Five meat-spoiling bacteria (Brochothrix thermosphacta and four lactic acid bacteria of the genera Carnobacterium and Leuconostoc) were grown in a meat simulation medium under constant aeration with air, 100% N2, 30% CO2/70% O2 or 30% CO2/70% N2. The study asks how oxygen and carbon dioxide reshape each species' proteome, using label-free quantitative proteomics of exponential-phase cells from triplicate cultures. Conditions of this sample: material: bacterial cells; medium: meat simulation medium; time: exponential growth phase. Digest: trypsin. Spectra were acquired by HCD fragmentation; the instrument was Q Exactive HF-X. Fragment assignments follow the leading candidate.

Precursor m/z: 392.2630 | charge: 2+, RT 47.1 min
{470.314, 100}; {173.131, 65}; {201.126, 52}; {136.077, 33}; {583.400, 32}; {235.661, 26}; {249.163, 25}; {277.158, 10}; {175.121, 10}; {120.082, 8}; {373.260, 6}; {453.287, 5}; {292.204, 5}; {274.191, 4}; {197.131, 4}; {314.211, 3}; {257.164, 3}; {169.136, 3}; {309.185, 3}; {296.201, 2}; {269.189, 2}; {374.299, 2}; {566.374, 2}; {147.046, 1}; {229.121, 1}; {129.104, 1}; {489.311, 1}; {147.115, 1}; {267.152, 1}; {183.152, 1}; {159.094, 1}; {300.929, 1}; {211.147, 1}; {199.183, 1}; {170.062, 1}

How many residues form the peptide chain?
Residues: 7.

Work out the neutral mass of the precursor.
It is 782.511 Da, since (m/z − 1.00728) × 2 gives that value.

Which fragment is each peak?
mz,ion
175.121,y1
274.191,y2
373.260,y3
470.314,y4
235.661,y4 2+
583.400,y5
292.204,y5 2+
201.126,b2
314.211,b3
257.164,y2-NH3
453.287,y4-NH3
566.374,y5-NH3
296.201,b3-H2O
173.131,a2
169.136,int PV-CO
183.152,int LP-CO
197.131,int PV
211.147,int LP

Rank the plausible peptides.
SLLPVVR, probability 0.98